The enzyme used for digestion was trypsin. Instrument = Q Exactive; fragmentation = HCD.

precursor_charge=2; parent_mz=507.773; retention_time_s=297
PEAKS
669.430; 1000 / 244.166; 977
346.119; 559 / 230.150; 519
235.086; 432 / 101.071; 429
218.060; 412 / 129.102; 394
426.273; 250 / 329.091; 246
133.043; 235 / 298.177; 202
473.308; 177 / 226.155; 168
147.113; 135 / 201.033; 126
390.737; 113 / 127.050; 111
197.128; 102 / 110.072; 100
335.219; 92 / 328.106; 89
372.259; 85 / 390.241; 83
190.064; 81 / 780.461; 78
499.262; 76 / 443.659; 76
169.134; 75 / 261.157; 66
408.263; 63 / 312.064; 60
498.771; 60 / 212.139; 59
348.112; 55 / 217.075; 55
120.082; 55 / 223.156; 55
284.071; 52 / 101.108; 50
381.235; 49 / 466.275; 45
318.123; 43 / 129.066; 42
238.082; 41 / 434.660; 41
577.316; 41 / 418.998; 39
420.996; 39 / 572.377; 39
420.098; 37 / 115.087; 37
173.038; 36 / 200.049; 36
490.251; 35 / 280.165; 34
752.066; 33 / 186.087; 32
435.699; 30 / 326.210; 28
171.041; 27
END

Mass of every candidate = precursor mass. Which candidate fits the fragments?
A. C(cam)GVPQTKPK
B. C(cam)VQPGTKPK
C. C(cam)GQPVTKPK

C. Count of matched b and y ions: 5 for A, 4 for B and 9 for C.

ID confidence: firm, 99%
Fragment annotation: y6+ at 669.430, y2+ at 244.166, b3+ at 346.119, int TK at 230.150, Q immonium at 101.071, b2+ at 218.060, y1-H2O+ at 129.102, int PVTK at 426.273, b3-NH3+ at 329.091, a1+ at 133.043, int PVT at 298.177, y4+ at 473.308, y2-H2O+ at 226.155, y1+ at 147.113, y7-NH3++ at 390.737, int PV at 197.128, y6++ at 335.219, b3-H2O+ at 328.106, y3+ at 372.259, y7-H2O++ at 390.241, a2+ at 190.064, y7-NH3+ at 780.461, parent-NH3++ at 499.262, int PV-CO at 169.134, parent-H2O++ at 498.771, int TK-H2O at 212.139, K immonium at 101.108, a3+ at 318.123, y5+ at 572.377, b2-H2O+ at 200.049, int PVT-H2O at 280.165, int GQ at 186.087, y6-H2O++ at 326.210